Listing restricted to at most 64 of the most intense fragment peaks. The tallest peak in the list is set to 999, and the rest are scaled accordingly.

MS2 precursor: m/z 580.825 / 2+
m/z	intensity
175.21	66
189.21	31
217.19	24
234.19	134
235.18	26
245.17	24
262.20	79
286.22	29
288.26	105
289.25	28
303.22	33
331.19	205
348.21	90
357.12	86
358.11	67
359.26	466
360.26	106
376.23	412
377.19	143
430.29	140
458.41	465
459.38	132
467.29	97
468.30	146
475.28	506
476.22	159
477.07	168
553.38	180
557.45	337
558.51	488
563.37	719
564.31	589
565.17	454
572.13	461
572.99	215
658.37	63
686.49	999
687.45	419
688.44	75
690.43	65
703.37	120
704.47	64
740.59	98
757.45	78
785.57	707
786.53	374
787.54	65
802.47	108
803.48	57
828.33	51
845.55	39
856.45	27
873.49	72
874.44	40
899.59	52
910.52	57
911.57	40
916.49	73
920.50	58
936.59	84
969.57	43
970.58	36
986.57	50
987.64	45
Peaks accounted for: y1 at 175.21, y2 at 288.26, y5 at 686.49, y7 at 916.49, b2 at 245.17, b4 at 475.28, b7 at 873.49, b8 at 986.57, y7-NH3 at 899.59, b7-NH3 at 856.45, b8-NH3 at 969.57, a2 at 217.19, a7 at 845.55, p-H2O^2+ at 572.13, b4 iso1 at 476.22, y5 iso1 at 687.45, b7 iso1 at 874.44
Best hit: LMETLRT(fo)LR (very low, 35%); LMET(fo)LRTLR (very low, 25%); something else (low, 40%)

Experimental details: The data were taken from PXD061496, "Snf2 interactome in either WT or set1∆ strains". Sample source (organism): Saccharomyces cerevisiae. The sample: material: Snf2-GFP affinity purification; extract: GFP nanobody pull-down, in-gel trypsin digest. Proteins were subjected to digestion with trypsin. Note that the instrument was Orbitrap Fusion. The fragment scans are low resolution (about ±0.5 m/z).